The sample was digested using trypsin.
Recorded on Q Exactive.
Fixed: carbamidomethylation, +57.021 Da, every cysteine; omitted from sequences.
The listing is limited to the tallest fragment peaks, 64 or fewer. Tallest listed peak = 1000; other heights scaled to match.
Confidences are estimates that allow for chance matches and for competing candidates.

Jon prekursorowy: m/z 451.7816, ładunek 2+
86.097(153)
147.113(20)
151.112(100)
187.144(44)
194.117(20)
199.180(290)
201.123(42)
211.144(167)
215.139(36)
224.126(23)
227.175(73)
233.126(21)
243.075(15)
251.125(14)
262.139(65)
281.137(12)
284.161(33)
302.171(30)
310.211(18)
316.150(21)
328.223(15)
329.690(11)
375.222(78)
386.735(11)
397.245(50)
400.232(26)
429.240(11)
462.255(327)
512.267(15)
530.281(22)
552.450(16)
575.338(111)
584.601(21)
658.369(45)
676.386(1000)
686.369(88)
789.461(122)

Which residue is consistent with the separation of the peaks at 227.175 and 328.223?
Taking the difference yields 101.048, in agreement with threonine (T), residue mass 101.048.

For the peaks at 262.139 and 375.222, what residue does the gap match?
The match is leucine or isoleucine (L/I): gap 113.083, residue mass 113.084.

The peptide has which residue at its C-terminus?
Lysine, written K.

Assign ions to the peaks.
147.11: y(1) +K
262.14: y(2) +D
375.22: y(3) +L
462.26: y(4) +S
575.34: y(5) +L
676.39: y(6) +T
227.18: b(2) +LL
328.22: b(3) +T
329.69: y(6)-H2O++
310.21: b(3)-H2O
199.18: a(2)
187.14: internal LT-CO
201.12: internal LS
215.14: internal LT
284.16: internal TLS-H2O
302.17: internal TLS
316.15: internal SLD
86.10: imm(L/I)

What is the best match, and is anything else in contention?
LLTLSLDK (99%)

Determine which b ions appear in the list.
b2 and b3.

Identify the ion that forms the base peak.
What appears at m/z 676.386 is y(6), namely the last 6 residues (TLSLDK), charge 1+.

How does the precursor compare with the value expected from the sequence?
The error is +0.2 ppm, given a calculated m/z of 451.7815.

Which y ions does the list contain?
y1, y2, y3, y4, y5 and y6.